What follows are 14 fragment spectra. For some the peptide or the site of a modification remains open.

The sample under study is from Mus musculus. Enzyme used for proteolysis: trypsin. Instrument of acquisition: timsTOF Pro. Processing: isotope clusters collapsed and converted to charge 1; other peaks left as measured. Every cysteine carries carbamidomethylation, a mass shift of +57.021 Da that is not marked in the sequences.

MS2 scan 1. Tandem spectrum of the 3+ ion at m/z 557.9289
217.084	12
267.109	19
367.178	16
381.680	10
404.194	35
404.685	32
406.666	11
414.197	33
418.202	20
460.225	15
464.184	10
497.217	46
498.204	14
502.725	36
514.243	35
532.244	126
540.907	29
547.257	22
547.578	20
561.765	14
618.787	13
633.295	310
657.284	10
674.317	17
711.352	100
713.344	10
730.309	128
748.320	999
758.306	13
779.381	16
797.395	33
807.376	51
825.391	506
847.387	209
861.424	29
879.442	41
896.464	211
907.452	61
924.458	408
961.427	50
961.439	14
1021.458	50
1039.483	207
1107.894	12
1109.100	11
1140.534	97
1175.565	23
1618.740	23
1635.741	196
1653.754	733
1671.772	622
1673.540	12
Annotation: 418.202 [y3+ +QDR], 532.244 [y4+ +N], 633.295 [y5+ +T], 748.320 [y6+ +D], 847.387 [y7+ +V], 961.439 [y8+ +N], 1175.565 [y9+ +K[hydroxyisobutyryl]], 267.109 [b2+ +EH], 497.217 [b4+ +VM], 711.352 [b5+ +K[hydroxyisobutyryl]], 825.391 [b6+ +N], 924.458 [b7+ +V], 1039.483 [b8+ +D], 1140.534 [b9+ +T], 514.243 [y4-H2O+], 730.309 [y6-H2O+], 807.376 [b6-H2O+], 404.194 [b6-H2O++], 404.685 [b6-NH3++], 561.765 [b9-H2O++], 618.787 [b10-H2O++], 797.395 [a6+], 896.464 [a7+], 1671.772 [precursor+], 460.225 [internal MK[hydroxyisobutyryl]N]
Best match: EHVMK[hydroxyisobutyryl]NVDTNQDR (confidence 90%)
Matched intensity: 74%
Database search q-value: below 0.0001
Stretches of unproven order: E1-H2, V3-M4, Q11-R13

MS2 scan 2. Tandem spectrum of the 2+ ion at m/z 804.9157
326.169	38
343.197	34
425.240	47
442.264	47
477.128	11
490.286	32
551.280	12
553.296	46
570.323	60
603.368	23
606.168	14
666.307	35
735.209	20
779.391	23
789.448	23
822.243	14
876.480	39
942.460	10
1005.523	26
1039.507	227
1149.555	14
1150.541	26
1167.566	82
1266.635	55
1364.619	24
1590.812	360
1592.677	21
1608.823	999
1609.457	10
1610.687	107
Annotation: 551.280 [y4+], 666.307 [y5+ +D], 779.391 [y6+ +L], 942.460 [y7+ +Y], 1039.507 [y8+ +P], 1167.566 [y9+ +Q], 1266.635 [y10+ +V], 343.197 [b2+ +QK[hydroxyisobutyryl]], 442.264 [b3+ +V], 570.323 [b4+ +Q], 1149.555 [y9-H2O+], 1150.541 [y9-NH3+], 326.169 [b2-NH3+], 425.240 [b3-NH3+], 553.296 [b4-NH3+], 1608.823 [precursor+]
Best match: QK[hydroxyisobutyryl]VQPYLDEFQK (confidence 90%)
Matched intensity: 71%
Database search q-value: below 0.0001
Stretches of unproven order: Q1-K2, E9-K12

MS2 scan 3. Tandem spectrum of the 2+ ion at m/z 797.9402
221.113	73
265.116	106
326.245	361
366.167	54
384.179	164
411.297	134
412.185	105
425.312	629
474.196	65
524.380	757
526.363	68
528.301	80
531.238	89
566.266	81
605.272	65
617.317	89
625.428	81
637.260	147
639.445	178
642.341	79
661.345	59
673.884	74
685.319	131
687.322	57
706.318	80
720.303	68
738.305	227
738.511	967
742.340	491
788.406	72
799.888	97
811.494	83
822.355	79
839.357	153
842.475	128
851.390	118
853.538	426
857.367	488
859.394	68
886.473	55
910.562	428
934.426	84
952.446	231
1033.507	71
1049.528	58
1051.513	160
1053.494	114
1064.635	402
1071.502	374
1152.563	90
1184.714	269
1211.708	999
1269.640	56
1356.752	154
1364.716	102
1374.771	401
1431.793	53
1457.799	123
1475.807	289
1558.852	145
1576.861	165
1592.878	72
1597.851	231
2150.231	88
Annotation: 221.113 [y2+ +TT], 384.179 [y3+ +Y], 685.319 [y6+ +PGF], 742.340 [y7+ +G], 857.367 [y8+ +D], 1071.502 [y9+ +K[hydroxyisobutyryl]], 1269.640 [y11+ +VV], 326.245 [b3+ +VII], 425.312 [b4+ +V], 524.380 [b5+ +V], 738.511 [b6+ +K[hydroxyisobutyryl]], 853.538 [b7+ +D], 910.562 [b8+ +G], 1064.635 [b10+ +PG], 1211.708 [b11+ +F], 1374.771 [b12+ +Y], 1475.807 [b13+ +T], 366.167 [y3-H2O+], 839.357 [y8-H2O+], 1053.494 [y9-H2O+], 1152.563 [y10-H2O+], 1364.716 [y12-H2O+], 1356.752 [b12-H2O+], 1457.799 [b13-H2O+], 412.185 [internal FYT], 526.363 [internal IVVK[hydroxyisobutyryl]], 528.301 [internal VVK[hydroxyisobutyryl]D]
Best match: VIIVVK[hydroxyisobutyryl]DGPGFYTT (confidence 90%)
Matched intensity: 68%
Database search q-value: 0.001
Stretches of unproven order: V1-I3, P9-G10

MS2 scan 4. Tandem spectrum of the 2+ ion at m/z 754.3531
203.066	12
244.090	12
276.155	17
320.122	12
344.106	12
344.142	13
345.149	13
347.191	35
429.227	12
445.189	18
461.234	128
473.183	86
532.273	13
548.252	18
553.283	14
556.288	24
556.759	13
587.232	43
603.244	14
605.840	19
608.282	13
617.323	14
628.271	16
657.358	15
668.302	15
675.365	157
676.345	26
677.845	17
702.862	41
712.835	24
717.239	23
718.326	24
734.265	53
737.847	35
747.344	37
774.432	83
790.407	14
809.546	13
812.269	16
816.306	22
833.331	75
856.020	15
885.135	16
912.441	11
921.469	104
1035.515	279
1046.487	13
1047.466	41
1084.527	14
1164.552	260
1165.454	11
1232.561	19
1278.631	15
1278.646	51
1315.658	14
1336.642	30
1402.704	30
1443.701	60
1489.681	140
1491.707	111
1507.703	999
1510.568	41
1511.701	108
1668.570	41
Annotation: 276.155 [y2+ +EK], 347.191 [y3+ +A], 461.234 [y4+ +N], 675.365 [y5+ +K[hydroxyisobutyryl]], 774.432 [y6+ +V], 921.469 [y7+ +M[Oxidation]], 1035.515 [y8+ +N], 1164.552 [y9+ +E], 344.142 [b3+ +DDI], 473.183 [b4+ +E], 587.232 [b5+ +N], 734.265 [b6+ +M[Oxidation]], 833.331 [b7+ +V], 1047.466 [b8+ +K[hydroxyisobutyryl]], 657.358 [y5-H2O+], 717.239 [b6-NH3+], 816.306 [b7-NH3+], 203.066 [a2+], 445.189 [a4+]
Best match: DDIENM[Oxidation]VK[hydroxyisobutyryl]NAEK (confidence 90%)
Matched intensity: 40%
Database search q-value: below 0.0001
Stretches of unproven order: D1-I3, E11-K12

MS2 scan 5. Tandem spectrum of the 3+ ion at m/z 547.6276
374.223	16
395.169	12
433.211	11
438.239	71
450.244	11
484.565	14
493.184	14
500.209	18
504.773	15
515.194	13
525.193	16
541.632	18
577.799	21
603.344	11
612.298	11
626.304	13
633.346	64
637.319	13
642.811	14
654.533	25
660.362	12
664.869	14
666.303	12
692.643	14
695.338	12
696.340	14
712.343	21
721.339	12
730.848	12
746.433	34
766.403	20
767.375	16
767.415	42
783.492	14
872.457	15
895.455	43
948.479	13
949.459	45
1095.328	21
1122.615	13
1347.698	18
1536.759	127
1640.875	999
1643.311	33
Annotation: 603.344 [y4+], 766.403 [y5+ +Y], 895.455 [y6+ +E], 504.773 [y7++ +I], 1347.698 [y10+ +PEL], 633.346 [b5+], 746.433 [b6+ +I], 438.239 [b7++ +E], 541.632 [precursor-H2O+++], 1640.875 [precursor+]
Best match: HRPELIEYDK[Lactyl]LR (confidence 35%)

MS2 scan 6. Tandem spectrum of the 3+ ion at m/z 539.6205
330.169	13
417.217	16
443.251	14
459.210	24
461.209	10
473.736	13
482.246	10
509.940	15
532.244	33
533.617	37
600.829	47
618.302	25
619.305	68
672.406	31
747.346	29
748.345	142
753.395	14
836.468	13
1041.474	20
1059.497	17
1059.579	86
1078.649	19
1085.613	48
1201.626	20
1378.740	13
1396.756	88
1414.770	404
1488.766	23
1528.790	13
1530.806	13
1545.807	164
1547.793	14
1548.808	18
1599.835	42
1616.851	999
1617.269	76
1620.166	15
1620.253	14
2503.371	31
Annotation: 672.406 [y6+], 1085.613 [y9+ +IHY], 600.829 [y10++ +D], 1414.770 [y11+ +K[hydroxyisobutyryl]], 1545.807 [y12+ +M], 417.217 [b3+ +AMK[hydroxyisobutyryl]], 532.244 [b4+ +D], 1396.756 [y11-H2O+], 1528.790 [y12-NH3+], 533.617 [precursor-H2O+++], 1616.851 [precursor+], 443.251 [internal K[hydroxyisobutyryl]DI], 461.209 [internal MK[hydroxyisobutyryl]D]
Best match: AMK[hydroxyisobutyryl]DIHYSVKPNK (confidence 40%)

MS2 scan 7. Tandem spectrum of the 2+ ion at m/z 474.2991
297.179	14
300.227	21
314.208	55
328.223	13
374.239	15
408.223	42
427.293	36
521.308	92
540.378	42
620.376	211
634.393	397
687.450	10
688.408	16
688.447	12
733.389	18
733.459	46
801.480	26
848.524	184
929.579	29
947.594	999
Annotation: 408.223 [y3+ +FNK], 521.308 [y4+ +L], 634.393 [y5+ +I], 848.524 [y6+ +K[hydroxyisobutyryl]], 314.208 [b2+ +VK[hydroxyisobutyryl]], 427.293 [b3+ +I], 540.378 [b4+ +L], 687.450 [b5+ +F], 801.480 [b6+ +N], 297.179 [b2-NH3+], 947.594 [precursor+]
Best match: VK[hydroxyisobutyryl]ILFNK (confidence 90%)
Matched intensity: 83%
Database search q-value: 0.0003
Stretches of unproven order: none

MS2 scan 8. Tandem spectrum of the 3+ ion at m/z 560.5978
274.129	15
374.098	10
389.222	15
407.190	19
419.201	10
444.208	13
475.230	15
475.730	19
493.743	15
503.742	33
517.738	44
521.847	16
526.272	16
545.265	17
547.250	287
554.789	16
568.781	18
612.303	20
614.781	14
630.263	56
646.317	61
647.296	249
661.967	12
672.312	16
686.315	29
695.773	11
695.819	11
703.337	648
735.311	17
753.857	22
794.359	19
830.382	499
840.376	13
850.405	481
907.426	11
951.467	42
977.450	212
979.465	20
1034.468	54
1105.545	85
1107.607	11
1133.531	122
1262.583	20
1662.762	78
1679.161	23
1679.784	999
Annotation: 547.250 [y4+], 274.129 [y4++], 646.317 [y5+ +V], 703.337 [y6+ +G], 850.405 [y7+ +F], 630.263 [b7+], 830.382 [b8+ +K[Lactyl]], 977.450 [b9+ +F], 1034.468 [b10+ +G], 517.738 [b10++], 1133.531 [b11+ +V], 1262.583 [b12+ +E], 695.819 [b13++ +Q], 686.315 [y6-NH3+], 545.265 [y9-H2O++], 1105.545 [a11+], 1679.784 [precursor+]
Best match: ASHGYGGK[Lactyl]FGVEQDR (confidence 90%)
Matched intensity: 82%
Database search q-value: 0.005
Stretches of unproven order: A1-G7, D14-R15

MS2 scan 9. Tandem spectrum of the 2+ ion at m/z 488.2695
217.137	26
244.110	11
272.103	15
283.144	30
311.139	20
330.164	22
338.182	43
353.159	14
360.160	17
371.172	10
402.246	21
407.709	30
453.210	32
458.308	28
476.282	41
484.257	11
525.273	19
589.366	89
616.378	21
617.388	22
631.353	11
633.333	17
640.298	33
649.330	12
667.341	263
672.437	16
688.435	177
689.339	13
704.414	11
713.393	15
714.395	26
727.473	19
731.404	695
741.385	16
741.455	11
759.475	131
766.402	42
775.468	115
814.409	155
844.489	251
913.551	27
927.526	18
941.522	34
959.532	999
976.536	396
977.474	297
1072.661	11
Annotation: 402.246 [y3+ +NLR], 616.378 [y4+ +K[hydroxyisobutyryl]], 731.404 [y5+ +D], 844.489 [y6+ +I], 360.160 [b3+ +MID], 713.393 [y5-H2O+], 217.137 [a2+]
Best match: MIDK[hydroxyisobutyryl]NLR (confidence 90%)
Matched intensity: 24%
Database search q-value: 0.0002
Stretches of unproven order: N5-R7

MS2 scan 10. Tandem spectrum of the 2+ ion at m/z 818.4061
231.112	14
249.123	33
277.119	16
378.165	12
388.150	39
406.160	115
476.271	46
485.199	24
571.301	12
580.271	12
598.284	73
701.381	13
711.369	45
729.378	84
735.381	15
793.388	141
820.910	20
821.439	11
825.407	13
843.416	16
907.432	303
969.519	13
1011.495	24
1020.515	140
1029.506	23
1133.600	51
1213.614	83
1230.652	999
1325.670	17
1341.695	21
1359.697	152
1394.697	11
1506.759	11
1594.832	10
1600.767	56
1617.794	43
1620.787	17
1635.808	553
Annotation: 476.271 [y3+ +K[hydroxyisobutyryl]DK], 793.388 [y5+ +WM], 907.432 [y6+ +N], 1020.515 [y7+ +L], 1133.600 [y8+ +L], 1230.652 [y9+ +P], 1359.697 [y10+ +E], 1506.759 [y11+ +F], 277.119 [b2+ +EF], 406.160 [b3+ +E], 729.378 [b6+ +PLL], 843.416 [b7+ +N], 1029.506 [b8+ +W], 1341.695 [y10-H2O+], 388.150 [b3-H2O+], 485.199 [b4-H2O+], 598.284 [b5-H2O+], 711.369 [b6-H2O+], 825.407 [b7-H2O+], 1011.495 [b8-H2O+], 249.123 [a2+], 378.165 [a3+], 701.381 [a6+], 1635.808 [precursor+]
Best match: EFEPLLNWMK[hydroxyisobutyryl]DK (confidence 90%)
Matched intensity: 90%
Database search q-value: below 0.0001
Stretches of unproven order: K10-K12

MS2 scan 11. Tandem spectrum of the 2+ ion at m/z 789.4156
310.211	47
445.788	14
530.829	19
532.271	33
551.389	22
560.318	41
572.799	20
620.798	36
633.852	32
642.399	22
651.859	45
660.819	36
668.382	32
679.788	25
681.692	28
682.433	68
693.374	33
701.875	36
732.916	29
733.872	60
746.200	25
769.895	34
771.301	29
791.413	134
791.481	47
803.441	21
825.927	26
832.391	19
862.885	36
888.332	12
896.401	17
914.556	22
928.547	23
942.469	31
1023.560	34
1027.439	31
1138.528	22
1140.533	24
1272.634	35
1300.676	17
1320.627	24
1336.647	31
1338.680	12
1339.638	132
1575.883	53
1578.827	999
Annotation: 896.401 [y6+], 1027.439 [y7+ +M], 1140.533 [y8+ +L], 1336.647 [y10+ +PV], 551.389 [b5+], 682.433 [b6+ +M]
Best match: IKPVLMM[Oxidation]NK[hydroxyisobutyryl]MDR (confidence 25%); or IKPVLMMNK[hydroxyisobutyryl]M[Oxidation]DR (confidence 15%)
Same sequence; the site is what is uncertain.

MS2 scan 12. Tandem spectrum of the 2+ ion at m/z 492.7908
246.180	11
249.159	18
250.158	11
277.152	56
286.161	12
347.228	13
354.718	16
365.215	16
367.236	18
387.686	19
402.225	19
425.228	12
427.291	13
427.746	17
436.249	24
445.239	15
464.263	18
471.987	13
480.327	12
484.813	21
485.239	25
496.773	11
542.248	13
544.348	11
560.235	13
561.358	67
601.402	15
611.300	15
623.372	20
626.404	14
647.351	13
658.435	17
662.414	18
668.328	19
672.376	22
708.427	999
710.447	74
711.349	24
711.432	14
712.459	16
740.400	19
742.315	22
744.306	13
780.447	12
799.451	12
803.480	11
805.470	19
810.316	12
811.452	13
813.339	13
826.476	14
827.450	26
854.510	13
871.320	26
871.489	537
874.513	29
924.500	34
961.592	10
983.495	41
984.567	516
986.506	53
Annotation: 246.180 [y2+ +VK], 347.228 [y3+ +T], 561.358 [y4+ +K[hydroxyisobutyryl]], 708.427 [y5+ +F], 354.718 [y5++], 871.489 [y6+ +Y], 436.249 [y6++], 277.152 [b2+ +LY], 249.159 [a2+], 984.567 [precursor+]
Best match: LYFK[hydroxyisobutyryl]TVK (confidence 90%)
Matched intensity: 70%
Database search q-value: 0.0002
Stretches of unproven order: V6-K7

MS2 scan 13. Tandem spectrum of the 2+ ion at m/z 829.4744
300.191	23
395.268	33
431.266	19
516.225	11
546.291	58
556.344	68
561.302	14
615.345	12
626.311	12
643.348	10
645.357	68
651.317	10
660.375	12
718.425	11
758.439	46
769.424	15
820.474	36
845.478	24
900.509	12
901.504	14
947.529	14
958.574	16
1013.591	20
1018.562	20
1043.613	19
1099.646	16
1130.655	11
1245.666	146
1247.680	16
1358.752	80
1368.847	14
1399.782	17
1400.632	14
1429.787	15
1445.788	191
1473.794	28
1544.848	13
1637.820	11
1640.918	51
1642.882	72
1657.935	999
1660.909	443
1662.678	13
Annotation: 431.266 [y4+], 546.291 [y5+ +D], 645.357 [y6+ +V], 758.439 [y7+ +I], 1043.613 [y9+ +K[hydroxyisobutyryl]A], 1130.655 [y10+ +S], 1245.666 [y11+ +D], 1358.752 [y12+ +I], 1445.788 [y13+ +S], 1544.848 [y14+ +V], 300.191 [b3+ +LVS], 615.345 [b6+ +IDS], 900.509 [b8+ +K[hydroxyisobutyryl]A], 1013.591 [b9+ +I], 395.268 [b4-H2O+], 820.474 [precursor-H2O++], 1657.935 [precursor+]
Best match: LVSIDSK[hydroxyisobutyryl]AIVDGNLK (confidence 90%)
Matched intensity: 65%
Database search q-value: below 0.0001
Stretches of unproven order: K7-A8, G12-K15

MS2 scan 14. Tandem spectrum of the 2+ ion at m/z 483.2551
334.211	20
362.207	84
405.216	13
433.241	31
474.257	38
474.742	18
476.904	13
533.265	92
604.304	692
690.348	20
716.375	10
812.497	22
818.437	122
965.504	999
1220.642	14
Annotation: 405.216 [y3+ +ETR], 533.265 [y4+ +Q], 604.304 [y5+ +A], 818.437 [y6+ +K[hydroxyisobutyryl]], 362.207 [b2+ +FK[hydroxyisobutyryl]], 433.241 [b3+ +A], 690.348 [b5+ +QE], 334.211 [a2+], 474.257 [precursor-H2O++], 474.742 [precursor-NH3++], 965.504 [precursor+]
Best match: FK[hydroxyisobutyryl]AQETR (confidence 90%)
Matched intensity: 97%
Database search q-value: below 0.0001
Stretches of unproven order: T6-R7